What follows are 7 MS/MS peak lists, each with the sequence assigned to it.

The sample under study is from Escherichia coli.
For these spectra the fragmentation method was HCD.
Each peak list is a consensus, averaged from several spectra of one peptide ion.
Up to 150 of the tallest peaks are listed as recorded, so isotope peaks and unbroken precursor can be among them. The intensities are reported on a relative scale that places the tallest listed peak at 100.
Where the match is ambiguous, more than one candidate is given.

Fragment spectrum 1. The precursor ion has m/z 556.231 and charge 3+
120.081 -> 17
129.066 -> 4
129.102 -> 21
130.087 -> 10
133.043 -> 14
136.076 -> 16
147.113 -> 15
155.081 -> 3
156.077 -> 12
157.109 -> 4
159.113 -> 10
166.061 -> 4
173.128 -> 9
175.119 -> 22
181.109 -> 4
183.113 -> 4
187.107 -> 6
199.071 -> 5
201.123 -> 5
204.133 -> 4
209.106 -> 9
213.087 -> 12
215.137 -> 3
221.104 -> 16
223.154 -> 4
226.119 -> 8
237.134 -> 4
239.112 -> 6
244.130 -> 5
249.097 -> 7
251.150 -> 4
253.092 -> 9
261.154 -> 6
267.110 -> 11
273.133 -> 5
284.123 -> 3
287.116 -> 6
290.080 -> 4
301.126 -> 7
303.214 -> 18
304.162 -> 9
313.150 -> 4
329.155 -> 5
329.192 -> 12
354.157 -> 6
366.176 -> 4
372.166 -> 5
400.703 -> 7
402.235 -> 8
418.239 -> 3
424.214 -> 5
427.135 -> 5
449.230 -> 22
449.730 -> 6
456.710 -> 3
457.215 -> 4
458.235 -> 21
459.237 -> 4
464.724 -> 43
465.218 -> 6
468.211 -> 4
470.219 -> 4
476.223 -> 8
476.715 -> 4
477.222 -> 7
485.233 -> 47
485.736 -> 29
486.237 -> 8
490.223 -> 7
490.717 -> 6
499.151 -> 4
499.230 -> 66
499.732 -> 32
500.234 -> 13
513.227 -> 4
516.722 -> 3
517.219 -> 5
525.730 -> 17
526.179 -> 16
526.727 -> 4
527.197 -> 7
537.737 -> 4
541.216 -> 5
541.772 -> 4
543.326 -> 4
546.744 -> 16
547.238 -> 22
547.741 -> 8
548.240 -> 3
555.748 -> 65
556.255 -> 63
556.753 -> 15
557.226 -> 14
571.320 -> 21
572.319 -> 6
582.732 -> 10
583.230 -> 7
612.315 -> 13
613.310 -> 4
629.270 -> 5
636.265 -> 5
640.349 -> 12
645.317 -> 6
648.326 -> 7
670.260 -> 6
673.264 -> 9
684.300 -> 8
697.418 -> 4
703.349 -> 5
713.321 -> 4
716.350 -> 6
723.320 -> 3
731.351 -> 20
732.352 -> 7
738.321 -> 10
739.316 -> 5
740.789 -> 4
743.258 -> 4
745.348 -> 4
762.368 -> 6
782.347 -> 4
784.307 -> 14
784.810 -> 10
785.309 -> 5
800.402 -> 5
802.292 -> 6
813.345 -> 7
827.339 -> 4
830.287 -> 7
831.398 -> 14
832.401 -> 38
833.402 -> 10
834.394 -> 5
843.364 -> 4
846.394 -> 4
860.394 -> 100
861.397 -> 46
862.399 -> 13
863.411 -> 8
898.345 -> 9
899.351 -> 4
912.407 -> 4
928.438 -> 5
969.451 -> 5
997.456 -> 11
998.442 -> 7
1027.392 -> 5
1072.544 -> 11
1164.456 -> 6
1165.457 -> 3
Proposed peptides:
  VSGC[Carbamidomethyl]VHEC[Carbamidomethyl]PGC[Carbamidomethyl]YNK (confidence 0.99)
Molecular formula: C67H103N21O23S3; Matched intensity: 13%; Source protein: Anaerobic ribonucleoside-triphosphate reductase-activating protein (nrdG, P0A9N8)
Ion assignments:
- y1-18, 129.102
- y1-17, 130.087
- immonium C(cam), 133.043
- immonium Y, 136.076
- y1, 147.113
- a2, 159.113
- b2, 187.107
- b3-18, 226.119
- b3, 244.130
- y2, 261.154
- y3, 424.214
- y9(2+), 582.732
- y9(2+) isotope, 583.230
- y6, 738.321
- y6 isotope, 739.316
- y12(2+), 740.789
- y13(2+), 784.307
- y13(2+) isotope, 784.810
- y13(2+) 2nd isotope, 785.309
- y7, 898.345
- y7 isotope, 899.351
- y8, 1027.392
- y9, 1164.456
- y9 isotope, 1165.457

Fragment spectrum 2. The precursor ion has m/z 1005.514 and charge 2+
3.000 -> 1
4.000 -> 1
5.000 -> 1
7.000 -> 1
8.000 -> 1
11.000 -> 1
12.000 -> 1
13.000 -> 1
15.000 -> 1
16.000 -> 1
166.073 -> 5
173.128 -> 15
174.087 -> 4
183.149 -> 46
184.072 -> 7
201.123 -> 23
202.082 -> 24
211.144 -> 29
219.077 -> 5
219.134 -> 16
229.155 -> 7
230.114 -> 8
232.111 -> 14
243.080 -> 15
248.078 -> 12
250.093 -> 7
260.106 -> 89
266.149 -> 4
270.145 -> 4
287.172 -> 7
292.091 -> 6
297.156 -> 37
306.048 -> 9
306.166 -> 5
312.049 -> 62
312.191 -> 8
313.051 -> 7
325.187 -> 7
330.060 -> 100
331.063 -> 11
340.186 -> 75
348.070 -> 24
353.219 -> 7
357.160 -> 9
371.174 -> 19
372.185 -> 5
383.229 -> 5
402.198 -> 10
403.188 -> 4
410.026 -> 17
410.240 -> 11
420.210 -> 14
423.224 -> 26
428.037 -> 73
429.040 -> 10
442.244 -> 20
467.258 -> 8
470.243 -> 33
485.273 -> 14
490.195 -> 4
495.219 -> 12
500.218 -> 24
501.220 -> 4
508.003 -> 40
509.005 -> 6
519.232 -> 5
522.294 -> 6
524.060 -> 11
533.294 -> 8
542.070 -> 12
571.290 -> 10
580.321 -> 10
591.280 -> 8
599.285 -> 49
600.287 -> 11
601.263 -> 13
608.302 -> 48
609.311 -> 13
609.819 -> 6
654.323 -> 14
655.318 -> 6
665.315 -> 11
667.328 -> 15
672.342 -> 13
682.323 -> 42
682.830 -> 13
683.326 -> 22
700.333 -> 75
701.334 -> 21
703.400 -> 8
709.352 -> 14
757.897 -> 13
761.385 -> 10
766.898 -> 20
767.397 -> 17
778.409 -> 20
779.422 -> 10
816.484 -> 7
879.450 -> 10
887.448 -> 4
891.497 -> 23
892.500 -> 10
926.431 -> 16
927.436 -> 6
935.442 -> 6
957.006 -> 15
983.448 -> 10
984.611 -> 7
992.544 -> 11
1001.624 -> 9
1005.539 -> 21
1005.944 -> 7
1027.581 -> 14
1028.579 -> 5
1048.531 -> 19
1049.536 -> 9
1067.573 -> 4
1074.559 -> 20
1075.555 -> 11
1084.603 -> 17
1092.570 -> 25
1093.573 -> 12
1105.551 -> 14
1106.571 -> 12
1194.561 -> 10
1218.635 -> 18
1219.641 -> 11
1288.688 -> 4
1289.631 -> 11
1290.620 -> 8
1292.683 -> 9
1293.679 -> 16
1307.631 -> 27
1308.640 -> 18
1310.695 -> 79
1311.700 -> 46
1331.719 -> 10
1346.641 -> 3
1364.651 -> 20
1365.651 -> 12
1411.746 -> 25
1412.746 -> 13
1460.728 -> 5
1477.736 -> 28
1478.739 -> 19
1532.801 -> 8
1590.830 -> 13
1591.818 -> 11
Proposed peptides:
  VC[Carbamidomethyl]PIETPEGPNIGLINSLS (confidence 0.99)
Molecular formula: C87H144N22O30S; Matched intensity: 48%; Source protein: DNA-directed RNA polymerase subunit beta (rpoB, P0A8V2)
Ion assignments:
- y2-18, 201.123
- y2, 219.134
- a2, 232.111
- b2, 260.106
- y3, 306.166
- int PNI, 325.187
- int PIE, 340.186
- b3, 357.160
- int C[Carbamidomethyl]PI, 371.174
- y4-18, 402.198
- y4, 420.210
- a4, 442.244
- b4, 470.243
- int PEGPN, 495.219
- int C[Carbamidomethyl]PIE, 500.218
- int C[Carbamidomethyl]PIE isotope, 501.220
- y5, 533.294
- a5, 571.290
- b5, 599.285
- b5 isotope, 600.287
- int PEGPNI, 608.302
- int PEGPNI isotope, 609.311
- int PIETPE, 667.328
- a6, 672.342
- b6-18, 682.323
- b6-18 isotope, 683.326
- b6, 700.333
- b6 isotope, 701.334
- y7, 703.400
- y8, 816.484
- b8, 926.431
- b8 isotope, 927.436
- b9, 983.448
- y10, 1027.581
- y10 isotope, 1028.579
- y11-17, 1067.573
- y11, 1084.603
- b12-18, 1289.631
- b12-18 isotope, 1290.620
- y13-18, 1292.683
- y13-17, 1293.679
- b12, 1307.631
- b12 isotope, 1308.640
- y13, 1310.695
- y13 isotope, 1311.700
- b13-18, 1346.641
- b13, 1364.651
- b13 isotope, 1365.651
- y14, 1411.746
- y14 isotope, 1412.746
- b14, 1477.736
- b14 isotope, 1478.739
- b15, 1590.830
- b15 isotope, 1591.818

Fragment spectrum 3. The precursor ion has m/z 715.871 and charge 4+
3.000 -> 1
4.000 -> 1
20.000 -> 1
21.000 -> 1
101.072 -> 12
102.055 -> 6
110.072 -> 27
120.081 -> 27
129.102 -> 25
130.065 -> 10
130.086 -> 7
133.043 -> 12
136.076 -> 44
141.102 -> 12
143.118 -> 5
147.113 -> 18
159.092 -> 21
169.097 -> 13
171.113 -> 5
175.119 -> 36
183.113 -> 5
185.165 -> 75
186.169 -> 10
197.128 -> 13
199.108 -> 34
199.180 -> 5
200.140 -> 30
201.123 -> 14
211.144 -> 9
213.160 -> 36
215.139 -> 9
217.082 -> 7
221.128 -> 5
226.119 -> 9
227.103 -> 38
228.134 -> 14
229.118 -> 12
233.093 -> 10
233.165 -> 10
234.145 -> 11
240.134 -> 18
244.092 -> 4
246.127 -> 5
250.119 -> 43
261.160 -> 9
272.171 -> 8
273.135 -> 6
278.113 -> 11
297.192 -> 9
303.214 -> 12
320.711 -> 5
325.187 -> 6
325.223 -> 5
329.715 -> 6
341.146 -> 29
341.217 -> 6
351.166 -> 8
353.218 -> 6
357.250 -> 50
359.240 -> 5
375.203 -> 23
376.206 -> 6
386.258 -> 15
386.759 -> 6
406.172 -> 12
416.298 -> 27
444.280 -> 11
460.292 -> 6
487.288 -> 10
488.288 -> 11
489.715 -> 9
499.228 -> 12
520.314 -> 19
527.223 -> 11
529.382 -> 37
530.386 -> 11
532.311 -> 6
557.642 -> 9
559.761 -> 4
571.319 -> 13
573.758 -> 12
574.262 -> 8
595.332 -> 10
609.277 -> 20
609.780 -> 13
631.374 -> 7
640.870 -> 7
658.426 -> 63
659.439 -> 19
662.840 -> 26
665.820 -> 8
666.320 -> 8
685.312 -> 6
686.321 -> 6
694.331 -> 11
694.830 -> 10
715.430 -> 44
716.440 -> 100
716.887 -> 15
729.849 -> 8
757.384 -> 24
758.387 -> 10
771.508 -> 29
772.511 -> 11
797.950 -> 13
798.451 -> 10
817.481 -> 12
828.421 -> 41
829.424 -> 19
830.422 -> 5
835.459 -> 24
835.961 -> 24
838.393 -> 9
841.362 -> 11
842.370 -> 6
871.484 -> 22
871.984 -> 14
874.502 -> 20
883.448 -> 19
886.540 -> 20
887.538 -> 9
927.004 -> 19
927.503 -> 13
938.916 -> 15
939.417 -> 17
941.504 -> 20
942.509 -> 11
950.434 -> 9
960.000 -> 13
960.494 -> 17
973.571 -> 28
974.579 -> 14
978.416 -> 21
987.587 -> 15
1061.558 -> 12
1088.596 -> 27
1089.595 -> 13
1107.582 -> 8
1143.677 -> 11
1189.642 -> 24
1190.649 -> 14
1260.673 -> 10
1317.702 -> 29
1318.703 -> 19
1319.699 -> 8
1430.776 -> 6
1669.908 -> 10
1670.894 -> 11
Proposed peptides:
  VLPEN[Deamidated]WWQHPAALGATDSDIEIIKR (confidence 0.98)
Molecular formula: C130H198N34O39; Matched intensity: 38%; Source protein: Isochorismatase family protein YecD (yecD, P0ADI7)
Ion assignments:
- immonium Q, 101.072
- immonium E, 102.055
- immonium H, 110.072
- immonium W, 159.092
- y1, 175.119
- a2, 185.165
- a2 isotope, 186.169
- y3-17(2+), 200.140
- b2, 213.160
- int PAA, 240.134
- y2, 303.214
- y5-18(2+), 320.711
- y5(2+), 329.715
- int PAAL, 353.218
- y6(2+), 386.258
- y6(2+) isotope, 386.759
- y3, 416.298
- y8(2+), 487.288
- y4, 529.382
- y4 isotope, 530.386
- y10(2+), 595.332
- y5, 658.426
- y5 isotope, 659.439
- y23(4+), 662.840
- y6, 771.508
- y6 isotope, 772.511
- y16(2+), 835.459
- y16(2+) isotope, 835.961
- y23(3+), 883.448
- y7, 886.540
- y7 isotope, 887.538
- y8, 973.571
- y8 isotope, 974.579
- y9, 1088.596
- y9 isotope, 1089.595
- y10, 1189.642
- y10 isotope, 1190.649
- y11, 1260.673
- y12, 1317.702
- y12 isotope, 1318.703
- y12 2nd isotope, 1319.699
- y13, 1430.776
- y16, 1669.908
- y16 isotope, 1670.894

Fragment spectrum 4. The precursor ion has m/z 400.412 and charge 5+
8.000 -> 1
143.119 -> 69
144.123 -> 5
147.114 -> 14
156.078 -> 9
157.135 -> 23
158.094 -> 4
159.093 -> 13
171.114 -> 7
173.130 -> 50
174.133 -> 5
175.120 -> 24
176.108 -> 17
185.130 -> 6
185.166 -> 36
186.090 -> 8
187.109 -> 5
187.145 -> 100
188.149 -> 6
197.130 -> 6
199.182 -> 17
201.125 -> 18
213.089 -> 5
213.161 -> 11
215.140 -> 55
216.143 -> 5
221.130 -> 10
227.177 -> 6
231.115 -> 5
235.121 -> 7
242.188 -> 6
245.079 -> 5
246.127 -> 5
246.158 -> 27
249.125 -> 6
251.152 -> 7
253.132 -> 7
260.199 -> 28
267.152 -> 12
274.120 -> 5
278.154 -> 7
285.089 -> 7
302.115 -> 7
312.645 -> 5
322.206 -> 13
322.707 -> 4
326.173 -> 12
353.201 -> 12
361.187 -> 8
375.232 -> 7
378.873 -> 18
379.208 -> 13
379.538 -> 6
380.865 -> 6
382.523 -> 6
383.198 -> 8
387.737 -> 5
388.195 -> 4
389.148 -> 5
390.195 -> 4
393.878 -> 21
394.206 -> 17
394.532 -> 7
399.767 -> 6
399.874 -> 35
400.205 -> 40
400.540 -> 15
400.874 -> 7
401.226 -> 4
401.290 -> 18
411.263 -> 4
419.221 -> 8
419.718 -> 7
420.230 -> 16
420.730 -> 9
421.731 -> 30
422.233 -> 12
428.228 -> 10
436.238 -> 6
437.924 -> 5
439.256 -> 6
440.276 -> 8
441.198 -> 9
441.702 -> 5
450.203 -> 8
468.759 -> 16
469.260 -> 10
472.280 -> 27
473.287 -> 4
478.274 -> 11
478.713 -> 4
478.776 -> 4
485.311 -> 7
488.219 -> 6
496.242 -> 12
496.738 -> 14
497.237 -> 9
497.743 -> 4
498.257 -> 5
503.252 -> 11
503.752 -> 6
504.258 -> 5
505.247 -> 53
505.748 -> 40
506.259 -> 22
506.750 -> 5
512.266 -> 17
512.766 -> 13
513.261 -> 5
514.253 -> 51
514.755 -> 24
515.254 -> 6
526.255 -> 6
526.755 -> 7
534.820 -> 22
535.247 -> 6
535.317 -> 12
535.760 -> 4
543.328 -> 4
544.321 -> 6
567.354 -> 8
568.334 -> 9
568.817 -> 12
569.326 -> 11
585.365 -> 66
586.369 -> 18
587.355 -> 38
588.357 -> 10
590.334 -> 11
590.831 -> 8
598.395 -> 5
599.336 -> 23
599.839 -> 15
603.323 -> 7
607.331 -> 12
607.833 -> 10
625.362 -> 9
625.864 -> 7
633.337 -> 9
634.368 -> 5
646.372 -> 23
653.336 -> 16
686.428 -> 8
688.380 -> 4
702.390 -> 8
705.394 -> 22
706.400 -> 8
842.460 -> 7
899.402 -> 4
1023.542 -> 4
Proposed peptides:
  VSWDEALELIHHQHKR (confidence 0.90)
Molecular formula: C89H136N28O25; Matched intensity: 13%
Ion assignments:
- y1-17, 158.094
- immonium W, 159.093
- y1, 175.120
- b2, 187.109
- y5(2+), 353.201
- y6(2+), 421.731
- y6(2+) isotope, 422.233
- y3, 440.276
- y7(2+), 478.274
- y7(2+) isotope, 478.776
- b4, 488.219
- y8(2+), 534.820
- y8(2+) isotope, 535.317
- y4, 568.334
- y9-18(2+), 590.334
- y9-18(2+) isotope, 590.831
- y9(2+), 599.336
- y9(2+) isotope, 599.839
- y5, 705.394
- y5 isotope, 706.400
- y6, 842.460

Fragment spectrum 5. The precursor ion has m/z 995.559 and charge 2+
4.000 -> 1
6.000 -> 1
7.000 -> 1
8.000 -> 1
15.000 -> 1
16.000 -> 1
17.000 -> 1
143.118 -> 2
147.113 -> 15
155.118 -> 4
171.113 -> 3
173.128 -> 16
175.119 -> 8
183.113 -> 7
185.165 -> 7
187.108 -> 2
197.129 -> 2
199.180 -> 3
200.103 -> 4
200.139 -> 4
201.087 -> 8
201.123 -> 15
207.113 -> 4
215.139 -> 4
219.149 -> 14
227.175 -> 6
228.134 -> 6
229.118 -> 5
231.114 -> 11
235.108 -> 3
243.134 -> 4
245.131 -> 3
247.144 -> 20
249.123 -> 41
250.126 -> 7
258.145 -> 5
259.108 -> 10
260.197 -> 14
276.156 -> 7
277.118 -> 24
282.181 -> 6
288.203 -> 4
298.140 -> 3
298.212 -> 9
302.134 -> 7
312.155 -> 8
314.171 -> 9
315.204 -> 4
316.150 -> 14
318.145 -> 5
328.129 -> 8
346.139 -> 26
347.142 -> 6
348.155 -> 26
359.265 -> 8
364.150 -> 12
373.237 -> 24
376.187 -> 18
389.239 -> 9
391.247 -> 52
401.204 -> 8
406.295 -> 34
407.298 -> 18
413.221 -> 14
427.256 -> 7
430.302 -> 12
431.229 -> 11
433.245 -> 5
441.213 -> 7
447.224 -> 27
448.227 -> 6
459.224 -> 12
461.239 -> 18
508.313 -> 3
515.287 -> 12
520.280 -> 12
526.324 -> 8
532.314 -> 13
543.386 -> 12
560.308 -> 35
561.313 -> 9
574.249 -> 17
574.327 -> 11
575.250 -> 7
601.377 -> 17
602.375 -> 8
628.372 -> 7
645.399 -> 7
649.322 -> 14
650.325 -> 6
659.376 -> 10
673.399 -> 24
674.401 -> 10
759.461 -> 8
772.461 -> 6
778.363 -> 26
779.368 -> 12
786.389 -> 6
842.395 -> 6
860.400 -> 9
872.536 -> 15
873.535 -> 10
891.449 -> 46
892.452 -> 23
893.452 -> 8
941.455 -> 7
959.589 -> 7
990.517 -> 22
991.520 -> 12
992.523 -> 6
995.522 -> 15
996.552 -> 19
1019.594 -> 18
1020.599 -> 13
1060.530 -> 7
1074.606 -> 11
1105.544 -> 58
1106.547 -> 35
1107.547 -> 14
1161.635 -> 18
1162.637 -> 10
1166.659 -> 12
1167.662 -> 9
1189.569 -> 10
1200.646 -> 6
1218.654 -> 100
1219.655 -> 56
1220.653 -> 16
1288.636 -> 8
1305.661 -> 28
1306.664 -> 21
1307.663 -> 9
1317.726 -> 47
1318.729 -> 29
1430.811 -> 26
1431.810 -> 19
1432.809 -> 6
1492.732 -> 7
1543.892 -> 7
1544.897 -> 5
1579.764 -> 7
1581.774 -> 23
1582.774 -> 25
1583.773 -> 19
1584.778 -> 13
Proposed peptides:
  VFEALLVGSDSLTDLAVLK (confidence 0.99)
Molecular formula: C91H152N20O29; Matched intensity: 34%; Source protein: Serine endoprotease DegS (degS, P0AEE3)
Ion assignments:
- y1, 147.113
- a2, 219.149
- b2, 247.144
- y2, 260.197
- int DSL-18, 298.140
- int ALL, 298.212
- int EAL, 314.171
- int DSL, 316.150
- int FEA, 348.155
- y3, 359.265
- b3, 376.187
- int TDLA, 401.204
- int EALL, 427.256
- y4, 430.302
- b4, 447.224
- b4 isotope, 448.227
- int FEAL, 461.239
- a5, 532.314
- y5, 543.386
- b5, 560.308
- b5 isotope, 561.313
- y7, 759.461
- b7, 772.461
- y10, 1074.606
- y11, 1161.635
- y11 isotope, 1162.637
- y12-18, 1200.646
- y12, 1218.654
- y12 isotope, 1219.655
- y12 2nd isotope, 1220.653
- y13, 1317.726
- y13 isotope, 1318.729
- y14, 1430.811
- y14 isotope, 1431.810
- y14 2nd isotope, 1432.809
- y15, 1543.892
- y15 isotope, 1544.897

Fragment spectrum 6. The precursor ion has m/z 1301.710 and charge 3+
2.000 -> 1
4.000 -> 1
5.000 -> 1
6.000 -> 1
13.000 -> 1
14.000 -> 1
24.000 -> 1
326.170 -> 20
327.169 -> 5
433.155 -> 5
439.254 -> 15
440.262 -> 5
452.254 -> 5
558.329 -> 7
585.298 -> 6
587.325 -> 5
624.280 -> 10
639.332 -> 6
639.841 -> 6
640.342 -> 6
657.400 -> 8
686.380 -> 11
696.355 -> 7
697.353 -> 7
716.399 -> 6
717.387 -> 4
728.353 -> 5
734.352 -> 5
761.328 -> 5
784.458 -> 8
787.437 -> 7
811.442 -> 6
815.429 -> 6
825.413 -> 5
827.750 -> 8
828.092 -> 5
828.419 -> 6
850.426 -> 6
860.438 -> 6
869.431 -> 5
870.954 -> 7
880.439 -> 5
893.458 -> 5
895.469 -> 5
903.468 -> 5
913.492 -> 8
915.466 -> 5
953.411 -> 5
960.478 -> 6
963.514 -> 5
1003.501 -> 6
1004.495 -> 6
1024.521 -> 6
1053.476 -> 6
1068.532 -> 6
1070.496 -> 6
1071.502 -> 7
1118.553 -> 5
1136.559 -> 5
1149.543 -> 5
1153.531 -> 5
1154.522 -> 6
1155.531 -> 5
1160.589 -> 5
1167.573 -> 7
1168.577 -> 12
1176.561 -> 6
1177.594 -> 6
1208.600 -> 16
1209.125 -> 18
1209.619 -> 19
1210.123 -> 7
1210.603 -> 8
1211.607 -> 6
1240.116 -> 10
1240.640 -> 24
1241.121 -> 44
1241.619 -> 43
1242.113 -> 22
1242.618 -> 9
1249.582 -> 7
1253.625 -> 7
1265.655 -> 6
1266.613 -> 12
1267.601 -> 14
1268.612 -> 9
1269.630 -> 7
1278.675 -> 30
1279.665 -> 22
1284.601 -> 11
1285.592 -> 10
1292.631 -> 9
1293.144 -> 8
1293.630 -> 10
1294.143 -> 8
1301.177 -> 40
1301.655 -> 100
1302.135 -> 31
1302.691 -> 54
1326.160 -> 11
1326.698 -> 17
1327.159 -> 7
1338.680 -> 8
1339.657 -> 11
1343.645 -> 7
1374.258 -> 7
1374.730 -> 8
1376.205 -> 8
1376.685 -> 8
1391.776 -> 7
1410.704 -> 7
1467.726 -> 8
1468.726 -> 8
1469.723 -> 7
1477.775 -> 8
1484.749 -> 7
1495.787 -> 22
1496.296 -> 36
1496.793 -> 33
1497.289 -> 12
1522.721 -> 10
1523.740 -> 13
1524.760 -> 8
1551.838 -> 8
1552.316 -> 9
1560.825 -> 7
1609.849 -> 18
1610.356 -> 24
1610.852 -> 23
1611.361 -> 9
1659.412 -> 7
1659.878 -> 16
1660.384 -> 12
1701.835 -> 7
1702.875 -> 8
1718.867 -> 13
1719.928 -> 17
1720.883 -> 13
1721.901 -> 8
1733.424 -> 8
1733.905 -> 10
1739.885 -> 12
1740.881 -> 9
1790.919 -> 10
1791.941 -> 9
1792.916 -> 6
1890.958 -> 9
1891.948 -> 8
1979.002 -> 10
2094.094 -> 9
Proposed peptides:
  VPELFVVEPFPAVHHLVSTITAQLPEQLHASDLLR (confidence 0.90)
Molecular formula: C181H284N46O50; Matched intensity: 22%; Source protein: Aminodeoxychorismate synthase component 1 (pabB, P05041)
Ion assignments:
- b3, 326.170
- b3 isotope, 327.169
- b4, 439.254
- b4 isotope, 440.262
- y11(2+), 639.841
- y11(2+) isotope, 640.342
- b7, 784.458
- y7, 811.442
- b8, 913.492
- y11, 1278.675
- y11 isotope, 1279.665
- y12-17, 1374.730
- y12, 1391.776
- y27(2+), 1495.787
- y27(2+) isotope, 1496.296
- y27(2+) 2nd isotope, 1496.793
- y27(2+) 3rd isotope, 1497.289
- y28-17(2+), 1551.838
- y28-17(2+) isotope, 1552.316
- y29(2+), 1609.849
- y29(2+) isotope, 1610.356
- y29(2+) 2nd isotope, 1610.852
- y29(2+) 3rd isotope, 1611.361
- y30(2+), 1659.412

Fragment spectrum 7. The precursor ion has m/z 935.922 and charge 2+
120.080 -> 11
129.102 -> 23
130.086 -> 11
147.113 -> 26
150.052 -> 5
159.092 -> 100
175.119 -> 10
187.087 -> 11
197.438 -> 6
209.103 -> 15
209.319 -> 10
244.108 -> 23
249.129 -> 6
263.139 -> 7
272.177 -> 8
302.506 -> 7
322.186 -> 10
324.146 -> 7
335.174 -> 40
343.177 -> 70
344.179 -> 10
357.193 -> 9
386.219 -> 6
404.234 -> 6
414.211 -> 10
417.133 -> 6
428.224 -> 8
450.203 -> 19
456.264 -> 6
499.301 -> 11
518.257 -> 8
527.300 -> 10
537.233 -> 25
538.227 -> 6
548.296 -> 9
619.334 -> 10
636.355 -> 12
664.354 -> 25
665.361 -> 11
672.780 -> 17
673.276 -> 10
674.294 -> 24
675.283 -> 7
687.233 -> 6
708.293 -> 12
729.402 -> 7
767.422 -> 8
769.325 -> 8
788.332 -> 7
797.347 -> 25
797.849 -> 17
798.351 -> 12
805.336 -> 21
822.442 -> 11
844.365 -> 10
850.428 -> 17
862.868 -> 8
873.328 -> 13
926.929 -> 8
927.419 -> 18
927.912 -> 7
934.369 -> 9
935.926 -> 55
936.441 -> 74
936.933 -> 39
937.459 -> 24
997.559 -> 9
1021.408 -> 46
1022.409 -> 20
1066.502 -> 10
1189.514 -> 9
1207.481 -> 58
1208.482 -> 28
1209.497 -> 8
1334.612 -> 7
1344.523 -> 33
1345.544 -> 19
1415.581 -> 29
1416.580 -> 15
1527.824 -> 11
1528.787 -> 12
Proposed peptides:
  VGWIAHWSEMHSDGMK (confidence 0.99)
Molecular formula: C83H119N23O23S2; Matched intensity: 80%; Source protein: Citrate synthase (gltA, P0ABH7)
Ion assignments:
- a2, 129.102
- y1-17, 130.086
- y1, 147.113
- immonium W, 159.092
- int AH, 209.103
- int GW, 244.108
- int IAH, 322.186
- int HW, 324.146
- y3, 335.174
- b3, 343.177
- b3 isotope, 344.179
- int GWI, 357.193
- int GWIA, 428.224
- y4, 450.203
- b4, 456.264
- a5, 499.301
- b5, 527.300
- y5, 537.233
- a6, 636.355
- b6, 664.354
- b6 isotope, 665.361
- y11(2+), 672.780
- y11(2+) isotope, 673.276
- y6, 674.294
- y12(2+), 708.293
- b14(2+), 797.347
- b14(2+) isotope, 797.849
- b14(2+) 2nd isotope, 798.351
- y7, 805.336
- a7, 822.442
- b7, 850.428
- b15(2+), 862.868
- parent-18(2+), 926.929
- parent-17(2+), 927.419
- parent-17(2+) isotope, 927.912
- parent(2+), 935.926
- parent(2+) isotope, 936.441
- parent(2+) 2nd isotope, 936.933
- y9, 1021.408
- y9 isotope, 1022.409
- b9, 1066.502
- y10, 1207.481
- y10 isotope, 1208.482
- y10 2nd isotope, 1209.497
- b11, 1334.612
- y11, 1344.523
- y11 isotope, 1345.544
- y12, 1415.581
- y12 isotope, 1416.580